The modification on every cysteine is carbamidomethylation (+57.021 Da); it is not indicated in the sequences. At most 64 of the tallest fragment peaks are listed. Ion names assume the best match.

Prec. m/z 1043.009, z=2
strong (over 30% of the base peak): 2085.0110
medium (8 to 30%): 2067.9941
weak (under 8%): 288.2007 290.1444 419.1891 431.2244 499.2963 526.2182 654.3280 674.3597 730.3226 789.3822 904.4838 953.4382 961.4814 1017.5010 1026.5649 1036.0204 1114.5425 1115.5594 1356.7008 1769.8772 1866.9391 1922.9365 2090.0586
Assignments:
m/z 288.2007: y(2)
m/z 674.3597: y(5)
m/z 789.3822: y(6)
m/z 1017.5010: y(8)
m/z 1114.5425: y(9)
m/z 1356.7008: y(11)
m/z 1866.9391: y(15)
m/z 419.1891: b(3)
m/z 953.4382: b(7)-H2O
m/z 290.1444: a(2)
Best candidate: W(diox)VTYFNKPDIDAWELR - good
Modifications: dioxidation on W1
Matched intensity: 17%
Bond coverage: 8 of 15
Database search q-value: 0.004
Source protein: Cytochrome c oxidase subunit 5A, mitochondrial (Cox5a, P12787)
Species: Mus musculus
Stretches of unproven order: V2-T3, Y4-F5, N6-K7, D9-I10, A12-E14, L15-R16

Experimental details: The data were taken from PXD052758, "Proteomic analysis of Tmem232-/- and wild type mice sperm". Species of origin: Mus musculus. Sample conditions: material: sperm from caudal epididymis; time: 8 weeks old; multiplexed genotypes: Tmem232 knockout and wild type. Protein digestion was performed with trypsin. Which instrument? timsTOF Pro. Fragment m/z values are singly charged equivalents where a charge could be assigned, and as recorded otherwise.